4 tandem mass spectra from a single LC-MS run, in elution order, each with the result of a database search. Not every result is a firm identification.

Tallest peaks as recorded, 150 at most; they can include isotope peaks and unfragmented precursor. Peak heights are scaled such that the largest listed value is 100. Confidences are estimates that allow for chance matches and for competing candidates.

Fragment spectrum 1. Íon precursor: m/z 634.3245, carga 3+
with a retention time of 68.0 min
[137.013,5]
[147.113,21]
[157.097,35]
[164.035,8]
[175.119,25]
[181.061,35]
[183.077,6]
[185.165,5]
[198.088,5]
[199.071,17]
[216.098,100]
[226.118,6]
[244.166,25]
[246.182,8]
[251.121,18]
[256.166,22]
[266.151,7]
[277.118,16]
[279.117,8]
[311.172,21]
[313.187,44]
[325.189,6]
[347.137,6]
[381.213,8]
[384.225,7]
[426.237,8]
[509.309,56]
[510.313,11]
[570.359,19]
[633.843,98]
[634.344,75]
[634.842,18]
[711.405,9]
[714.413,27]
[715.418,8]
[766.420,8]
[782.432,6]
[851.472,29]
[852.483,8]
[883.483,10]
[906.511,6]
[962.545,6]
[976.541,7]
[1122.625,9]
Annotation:
| m/z | ion |
|---|---|
| 147.113 | y1 |
| 246.182 | y2 |
| 570.359 | y5 |
| 714.413 | y7 |
| 851.472 | y8 |
| 426.237 | y8^2+ |
| 1122.625 | y11 |
| 216.098 | b2 |
| 347.137 | b3 |
| 198.088 | b2-H2O |
| 199.071 | b2-NH3 |
| 325.189 | internal PVQ |
| 715.418 | y7 M+1 |
Proposed peptide: SQMFEGVATVHGSPVQVK (90%)
Modified residues: none
Formula: C83H133N23O26S
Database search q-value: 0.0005
Protein: LIM and calponin homology domains 1 (Limch1, A0A8I5XVC5)

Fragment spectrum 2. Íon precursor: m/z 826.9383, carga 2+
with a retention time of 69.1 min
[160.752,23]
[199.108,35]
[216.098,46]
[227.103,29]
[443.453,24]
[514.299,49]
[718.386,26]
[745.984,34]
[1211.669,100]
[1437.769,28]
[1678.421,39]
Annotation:
| m/z | ion |
|---|---|
| 718.386 | y6 |
| 514.299 | y9^2+ |
| 1211.669 | y11 |
| 1437.769 | y13 |
| 216.098 | b2 |
| 199.108 | internal PE-CO |
| 227.103 | internal PE |
Proposed peptide: SQPEPSPVLSQLSQR (90%)
Modified residues: none
Formula: C70H117N21O25
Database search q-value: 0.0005
Protein: Ubiquitin-associated protein 2 (Ubap2, A0A0G2JYI7)

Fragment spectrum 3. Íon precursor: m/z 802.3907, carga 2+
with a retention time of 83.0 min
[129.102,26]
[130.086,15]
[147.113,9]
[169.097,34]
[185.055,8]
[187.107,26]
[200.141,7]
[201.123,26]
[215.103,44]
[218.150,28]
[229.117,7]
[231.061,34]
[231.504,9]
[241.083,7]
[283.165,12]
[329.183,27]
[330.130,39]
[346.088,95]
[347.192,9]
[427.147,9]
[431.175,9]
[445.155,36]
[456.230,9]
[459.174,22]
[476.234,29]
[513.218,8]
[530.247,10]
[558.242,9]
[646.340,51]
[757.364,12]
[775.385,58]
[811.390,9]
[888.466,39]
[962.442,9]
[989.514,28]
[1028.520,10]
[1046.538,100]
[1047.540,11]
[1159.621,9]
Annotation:
| m/z | ion |
|---|---|
| 147.113 | y1 |
| 218.150 | y2 |
| 347.192 | y3 |
| 476.234 | y4 |
| 646.340 | y6 |
| 775.385 | y7 |
| 888.466 | y8 |
| 989.514 | y9 |
| 1046.538 | y10 |
| 1159.621 | y11 |
| 215.103 | b2 |
| 330.130 | b3 |
| 445.155 | b4 |
| 558.242 | b5 |
| 129.102 | y1-H2O |
| 130.086 | y1-NH3 |
| 200.141 | y2-H2O |
| 201.123 | y2-NH3 |
| 329.183 | y3-H2O |
| 1028.520 | y10-H2O |
| 427.147 | b4-H2O |
| 811.390 | b8-H2O |
| 187.107 | a2 |
| 530.247 | a5 |
| 229.117 | internal DL |
| 231.061 | internal DD |
| 346.088 | internal DDD |
| 459.174 | internal DDDL |
| 1047.540 | y10 M+1 |
Proposed peptide: VDDDLGTIEGLEEAK (99%)
Modified residues: none
Formula: C67H110N16O29
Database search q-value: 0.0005
Protein: Myosin-10 (Myh10, Q9JLT0)

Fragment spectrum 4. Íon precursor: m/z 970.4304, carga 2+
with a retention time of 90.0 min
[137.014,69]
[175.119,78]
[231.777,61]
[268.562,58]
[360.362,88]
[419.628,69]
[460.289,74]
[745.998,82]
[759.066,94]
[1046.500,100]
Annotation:
| m/z | ion |
|---|---|
| 175.119 | y1 |
| 460.289 | y4 |
| 1046.500 | y10 |
Proposed peptide: FGMLDTNDGPGMEDTALR (60%)

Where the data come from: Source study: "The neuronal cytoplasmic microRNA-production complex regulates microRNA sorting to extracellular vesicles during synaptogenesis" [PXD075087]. organism=Rattus norvegicus. The sample: material: primary embryonic neurons; time: 7 days in vitro; treatment: TRBP antibody immunoprecipitation. The proteins had been digested by trypsin. For these measurements the instrument was Q Exactive Plus.